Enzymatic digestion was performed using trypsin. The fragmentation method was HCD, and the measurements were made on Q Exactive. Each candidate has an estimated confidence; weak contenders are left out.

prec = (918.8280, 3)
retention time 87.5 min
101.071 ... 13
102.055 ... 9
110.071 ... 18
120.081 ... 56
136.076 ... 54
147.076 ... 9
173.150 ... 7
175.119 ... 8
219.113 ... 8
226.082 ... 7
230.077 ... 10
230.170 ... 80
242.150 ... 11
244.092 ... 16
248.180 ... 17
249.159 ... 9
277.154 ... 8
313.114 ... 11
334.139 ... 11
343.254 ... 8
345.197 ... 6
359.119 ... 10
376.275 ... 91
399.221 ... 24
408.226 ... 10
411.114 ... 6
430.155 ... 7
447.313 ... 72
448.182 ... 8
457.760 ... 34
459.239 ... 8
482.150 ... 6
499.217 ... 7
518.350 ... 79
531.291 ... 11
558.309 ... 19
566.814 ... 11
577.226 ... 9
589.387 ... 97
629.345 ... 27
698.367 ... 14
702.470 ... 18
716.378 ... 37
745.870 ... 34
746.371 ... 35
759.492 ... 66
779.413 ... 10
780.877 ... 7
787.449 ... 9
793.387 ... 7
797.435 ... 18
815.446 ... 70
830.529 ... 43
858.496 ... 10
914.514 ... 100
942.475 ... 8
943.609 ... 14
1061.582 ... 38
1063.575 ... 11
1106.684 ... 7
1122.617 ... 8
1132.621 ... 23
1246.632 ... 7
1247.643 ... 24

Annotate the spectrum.
mz,ion
376.275,y1 +K(tmt)
447.313,y2 +A
518.350,y3 +A
589.387,y4 +A
702.470,y5 +I
759.492,y6 +G
830.529,y7 +A
943.609,y8 +L
1106.684,y9 +Y
1063.575,y19^2+
345.197,b1 +(tmt)-D
459.239,b2 +N
558.309,b3 +V
629.345,b4 +A
716.378,b5 +S
815.446,b6 +V
914.514,b7 +V
1061.582,b8 +F
1132.621,b9 +A
1247.643,b10 +D
698.367,b5-H2O
797.435,b6-H2O
787.449,a6
219.113,FA internal
226.082,NE-H2O internal
230.077,DN internal
242.150,LAG internal
244.092,NE internal
249.159,YL-CO internal
277.154,YL internal
334.139,FAD internal
359.119,DNE internal
430.155,ADNE internal
448.182,FADN internal
102.055,imm(E)
120.081,imm(F)
136.076,imm(Y)
230.170,cleaved tag

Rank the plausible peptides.
(tmt)-DNVASVVFADNESAYLAGIAAAK(tmt)
Confidence in the match: very high, 99%

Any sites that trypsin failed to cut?
None present.